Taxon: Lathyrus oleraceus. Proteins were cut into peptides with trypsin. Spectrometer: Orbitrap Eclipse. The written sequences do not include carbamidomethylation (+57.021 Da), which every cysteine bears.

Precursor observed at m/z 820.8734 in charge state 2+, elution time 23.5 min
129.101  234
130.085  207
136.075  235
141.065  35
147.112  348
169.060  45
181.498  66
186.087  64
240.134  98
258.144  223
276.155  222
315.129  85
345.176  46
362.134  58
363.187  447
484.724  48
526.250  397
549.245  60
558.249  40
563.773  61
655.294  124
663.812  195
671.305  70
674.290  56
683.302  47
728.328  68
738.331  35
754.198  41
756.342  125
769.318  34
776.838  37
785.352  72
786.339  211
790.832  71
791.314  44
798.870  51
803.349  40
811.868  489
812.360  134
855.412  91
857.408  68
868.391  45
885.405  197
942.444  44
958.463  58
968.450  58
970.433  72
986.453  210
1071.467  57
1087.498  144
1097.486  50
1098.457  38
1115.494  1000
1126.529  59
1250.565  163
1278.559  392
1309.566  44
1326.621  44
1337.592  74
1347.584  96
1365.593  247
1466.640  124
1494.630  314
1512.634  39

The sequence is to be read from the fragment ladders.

The precursor, m/z 820.8734 with charge state 2+, has neutral mass 1639.732 Da.

From a start of water plus a proton (19.018), the y ions read from the C-terminal end:
y1 147.112: +128.094 = K
y2 276.155: +129.043 = E
y3 363.187: +87.032 = S
y4 526.250: +163.063 = Y
y5 655.294: +129.044 = E
y6 756.342: +101.048 = T
y7 855.412: +99.070 = V
y8 970.433: +115.021 = D
y9 1126.529: +156.096 = R
y11 1326.621: +200.092 = possibly A + E
Spacing between the final y ion and MH+: 314.12 = possibly Q + W

b ions in order from the N-terminus, measured from a proton (1.007):
b2 186.087: +185.080 = possibly A + N, or G + Q
b3 315.129: +129.042 = E
b ion 671.305: +356.176 = unidentified residues
b ion 786.339: +115.034 = D
b ion 885.405: +99.066 = V
b ion 986.453: +101.048 = T
b ion 1115.494: +129.041 = E
b ion 1278.559: +163.065 = Y
b ion 1365.593: +87.034 = S
b ion 1494.630: +129.037 = E
What remains between the final b ion and the whole peptide (MH+, less water)? 128.10 = K

These steps get as far as [gap 185.080]E[gap 200.092]RDVTEYSEK, leaving the gaps open.

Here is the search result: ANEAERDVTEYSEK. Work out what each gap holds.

Gap 185.080 -> AN (185.080)
Gap 200.092 -> AE (200.080)
Peptide mass: 1639.733 Da (calculated).

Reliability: high, 99%
Interpreted peaks:
147.112 → y1
276.155 → y2
363.187 → y3
526.250 → y4
655.294 → y5
756.342 → y6
855.412 → y7
970.433 → y8
1126.529 → y9
563.773 → y9(2+)
1326.621 → y11
663.812 → y11(2+)
728.328 → y12(2+)
785.352 → y13(2+)
186.087 → b2
315.129 → b3
671.305 → b6
786.339 → b7
885.405 → b8
986.453 → b9
1115.494 → b10
558.249 → b10(2+)
1278.559 → b11
1365.593 → b12
683.302 → b12(2+)
1494.630 → b13
129.101 → y1-H2O
130.085 → y1-NH3
258.144 → y2-H2O
345.176 → y3-H2O
738.331 → y6-H2O
776.838 → y13-NH3(2+)
169.060 → b2-NH3
769.318 → b7-NH3
968.450 → b9-H2O
484.724 → b9-H2O(2+)
1097.486 → b10-H2O
1098.457 → b10-NH3
549.245 → b10-H2O(2+)
1347.584 → b12-H2O
674.290 → b12-H2O(2+)
857.408 → a8
958.463 → a9
1087.498 → a10
1250.565 → a11
1337.592 → a12
1466.640 → a13
811.868 → precursor-H2O(2+)
812.360 → precursor-NH3(2+)
136.075 → Imm-Y